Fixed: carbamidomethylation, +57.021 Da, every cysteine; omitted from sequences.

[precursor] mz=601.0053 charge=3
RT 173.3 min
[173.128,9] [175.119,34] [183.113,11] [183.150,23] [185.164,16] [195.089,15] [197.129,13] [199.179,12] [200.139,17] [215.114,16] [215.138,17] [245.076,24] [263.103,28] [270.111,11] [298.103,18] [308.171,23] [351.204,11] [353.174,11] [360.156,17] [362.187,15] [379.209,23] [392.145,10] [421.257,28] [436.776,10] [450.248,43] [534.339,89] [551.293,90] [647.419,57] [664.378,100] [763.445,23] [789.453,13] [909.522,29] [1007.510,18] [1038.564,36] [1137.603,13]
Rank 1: HGILLIFDEVITAFGR
Chance of being right: 99%
Modifications: none
Precursor mass error: +0.4 ppm
Share of listed intensity explained: 79%
Backbone bonds with an ion: 13 of 15
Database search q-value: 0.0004
Protein match: Beta-alanine-pyruvate aminotransferase (aptA, Q1LRY5)
Protein positions: 248-263
Taxon: Cupriavidus metallidurans
Neutral mass: 1799.994 Da
Order taken from the database: H1-G2, F14-G15
Ion assignments: y6 = 664.378, y5 = 551.293, b5 = 534.339, b6 = 647.419, y4 = 450.248, b9 = 1038.564, y1 = 175.119, b8 = 909.522, b4 = 421.257, internal FD = 263.103, internal DE = 245.076, b3 = 308.171, y7 = 763.445, y3 = 379.209, y9 = 1007.510, internal IT = 215.138, y2-NH3 = 215.114, b2 = 195.089, y3-NH3 = 362.187, internal IT-H2O = 197.129, internal FDE = 392.145

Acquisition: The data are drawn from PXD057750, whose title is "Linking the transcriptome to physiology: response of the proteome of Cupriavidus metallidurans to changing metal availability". The sample analysed here came from Cupriavidus metallidurans CH34. Conditions of this sample: medium: Tris-buffered mineral salt medium with sodium gluconate. Digestion enzyme: trypsin. Data were collected with HCD fragmentation on Orbitrap Exploris 480.